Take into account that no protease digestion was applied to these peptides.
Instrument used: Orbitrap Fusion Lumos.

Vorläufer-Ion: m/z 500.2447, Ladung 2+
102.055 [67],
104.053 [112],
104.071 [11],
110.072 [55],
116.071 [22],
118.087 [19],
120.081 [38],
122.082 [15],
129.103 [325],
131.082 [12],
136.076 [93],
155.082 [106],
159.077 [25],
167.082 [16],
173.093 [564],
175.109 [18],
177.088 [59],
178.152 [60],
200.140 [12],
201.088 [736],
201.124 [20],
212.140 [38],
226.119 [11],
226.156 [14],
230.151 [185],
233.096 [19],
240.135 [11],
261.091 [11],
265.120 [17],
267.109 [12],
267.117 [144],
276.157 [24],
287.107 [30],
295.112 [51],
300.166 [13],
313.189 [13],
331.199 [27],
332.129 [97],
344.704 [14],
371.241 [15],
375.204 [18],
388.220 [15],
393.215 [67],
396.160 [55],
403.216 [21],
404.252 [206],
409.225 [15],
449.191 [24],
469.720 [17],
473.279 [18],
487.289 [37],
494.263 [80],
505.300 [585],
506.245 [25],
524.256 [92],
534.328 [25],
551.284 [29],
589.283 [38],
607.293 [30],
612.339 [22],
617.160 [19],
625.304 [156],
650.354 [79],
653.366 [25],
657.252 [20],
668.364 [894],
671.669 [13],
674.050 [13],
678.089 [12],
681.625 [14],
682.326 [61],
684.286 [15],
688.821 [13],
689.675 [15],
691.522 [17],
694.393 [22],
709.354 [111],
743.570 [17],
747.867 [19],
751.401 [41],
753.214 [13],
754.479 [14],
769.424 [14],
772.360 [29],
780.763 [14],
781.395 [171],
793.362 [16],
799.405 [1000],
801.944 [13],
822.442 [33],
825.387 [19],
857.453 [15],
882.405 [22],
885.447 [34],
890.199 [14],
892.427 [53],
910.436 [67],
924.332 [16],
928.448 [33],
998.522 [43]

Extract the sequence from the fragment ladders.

The neutral mass calculated from the precursor m/z 500.2447 and charge 2+ is 998.475 Da.

Beginning at water plus a proton (19.018), read the y ions from the C-terminus:
y1 118.087: +99.069 = V
y2 175.109: +57.022 = G
y3 276.157: +101.048 = T
y4 404.252: +128.095 = K
y5 505.300: +101.048 = T
y6 668.364: +163.064 = Y
y7 799.405: +131.041 = M
y8 928.448: +129.043 = E
Spacing between the final y ion and MH+: 71.03 = A

b ladder from the N-terminus, baseline proton = 1.007:
b2 201.088: +200.081 = a mass that would fit A + E, or C + P
b3 332.129: +131.041 = M
b? 825.387: +493.258 = residues left unassigned
b? 882.405: +57.018 = G
Spacing between the final b ion and MH+ minus water: 99.07 = V

Matched peptide: AEMYTKTGV. Calculated mass: 998.474 Da.

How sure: almost certain, 99%
Assignments:
102.055  imm. E
104.053  imm. M
118.087  y1
131.082  int. TG-CO
136.076  imm. Y
159.077  int. TG
173.093  a2
175.109  y2
201.088  b2
212.140  int. TK-H2O
230.151  int. TK
233.096  int. EM-CO
261.091  int. EM
265.120  int. YT
267.117  int. MY-CO
276.157  y3
295.112  int. MY
313.189  int. TKT-H2O
331.199  int. TKT
332.129  b3
375.204  int. YTK-H2O
388.220  int. TKTG
393.215  int. YTK
396.160  int. MYT
404.252  y4
487.289  y5-H2O
494.263  int. YTKT
505.300  y5
524.256  int. MYTK
650.354  y6-H2O
668.364  y6
781.395  y7-H2O
799.405  y7
825.387  b7
882.405  b8
910.436  y8-H2O
928.448  y8